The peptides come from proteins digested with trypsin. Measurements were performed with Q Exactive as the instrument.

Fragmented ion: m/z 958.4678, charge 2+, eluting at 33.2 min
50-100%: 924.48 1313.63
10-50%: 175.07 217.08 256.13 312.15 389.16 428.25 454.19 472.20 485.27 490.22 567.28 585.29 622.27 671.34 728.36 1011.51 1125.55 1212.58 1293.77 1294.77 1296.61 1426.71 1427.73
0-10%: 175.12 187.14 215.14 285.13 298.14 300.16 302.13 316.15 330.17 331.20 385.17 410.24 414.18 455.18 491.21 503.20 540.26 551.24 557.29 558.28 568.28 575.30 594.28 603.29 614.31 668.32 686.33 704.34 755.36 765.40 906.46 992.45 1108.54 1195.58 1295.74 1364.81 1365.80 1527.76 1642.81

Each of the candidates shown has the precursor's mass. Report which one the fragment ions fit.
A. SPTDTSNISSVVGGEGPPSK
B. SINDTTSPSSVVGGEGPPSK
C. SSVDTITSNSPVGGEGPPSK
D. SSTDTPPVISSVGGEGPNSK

C, which is SSVDTITSNSPVGGEGPPSK.

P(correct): 0.99
Fragment matches: y3 at 331.20; y4 at 428.25; y5 at 485.27; y6 at 614.31; y7 at 671.34; y8 at 728.36; y10 at 924.48; y11 at 1011.51; y12 at 1125.55; y13 at 1212.58; y14 at 1313.63; y15 at 1426.71; y16 at 1527.76; b2 at 175.07; b4 at 389.16; b5 at 490.22; b6 at 603.29; b7 at 704.34; b10 at 992.45; y4-H2O at 410.24; y12-NH3 at 1108.54; y14-NH3 at 1296.61; b3-H2O at 256.13; b5-H2O at 472.20; b6-H2O at 585.29; b7-H2O at 686.33; a6 at 575.30; int(TI-CO) at 187.14; int(TI) at 215.14; int(DT) at 217.08; int(VDT-H2O) at 298.14; int(SVD) at 302.13; int(DTI-H2O) at 312.15; int(VDT) at 316.15; int(DTI) at 330.17